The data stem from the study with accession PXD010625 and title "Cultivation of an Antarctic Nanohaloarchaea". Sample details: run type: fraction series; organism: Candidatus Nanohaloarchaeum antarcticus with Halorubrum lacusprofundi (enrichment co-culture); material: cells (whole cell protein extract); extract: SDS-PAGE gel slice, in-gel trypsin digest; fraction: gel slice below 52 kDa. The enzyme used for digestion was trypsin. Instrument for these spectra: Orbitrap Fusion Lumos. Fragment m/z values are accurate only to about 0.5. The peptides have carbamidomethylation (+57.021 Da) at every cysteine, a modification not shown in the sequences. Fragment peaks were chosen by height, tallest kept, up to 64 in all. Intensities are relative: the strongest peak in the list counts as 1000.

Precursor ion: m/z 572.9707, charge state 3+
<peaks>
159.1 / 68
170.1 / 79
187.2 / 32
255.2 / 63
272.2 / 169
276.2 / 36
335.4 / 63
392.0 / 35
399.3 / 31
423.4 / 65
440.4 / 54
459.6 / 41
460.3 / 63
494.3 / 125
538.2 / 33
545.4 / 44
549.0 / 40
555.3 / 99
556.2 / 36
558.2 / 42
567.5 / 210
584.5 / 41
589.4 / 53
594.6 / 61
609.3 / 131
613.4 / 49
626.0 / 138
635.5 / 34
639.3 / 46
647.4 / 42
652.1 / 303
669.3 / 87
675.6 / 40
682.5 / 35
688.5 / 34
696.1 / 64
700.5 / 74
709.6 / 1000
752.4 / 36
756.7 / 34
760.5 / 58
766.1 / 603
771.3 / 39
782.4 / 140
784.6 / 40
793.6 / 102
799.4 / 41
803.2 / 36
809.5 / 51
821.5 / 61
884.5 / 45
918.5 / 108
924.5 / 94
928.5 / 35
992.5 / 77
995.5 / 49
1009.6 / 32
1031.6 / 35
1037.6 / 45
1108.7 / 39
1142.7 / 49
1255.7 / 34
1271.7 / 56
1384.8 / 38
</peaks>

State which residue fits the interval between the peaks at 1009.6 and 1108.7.
It works out to 99.1, which fits valine (V) (residue mass 99.1).

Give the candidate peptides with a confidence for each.
WIDDRLPIVDAFEK (confidence 99%)

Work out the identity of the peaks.
y2: 276.2
y4: 494.3
y5: 609.3
y7: 821.5
y8: 918.5
y9: 1031.6
y10^2: 594.6
y11^2: 652.1
y12^2: 709.6
y13^2: 766.1
b6: 799.4
b8: 1009.6
b9: 1108.7
b9^2: 555.3
b5-NH3: 669.3
b6-NH3: 782.4
b8-NH3: 992.5
a2: 272.2

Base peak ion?
The ion y12^2 accounts for m/z 709.6: the last 12 residues (DDRLPIVDAFEK), charge 2+.

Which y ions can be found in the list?
y2, y4, y5, y7, y8, y9, y10, y11, y12 and y13.

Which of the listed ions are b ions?
b6, b8 and b9.

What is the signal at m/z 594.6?
For m/z 594.6, the assignment is y10^2: the last 10 residues (RLPIVDAFEK), charge 2+.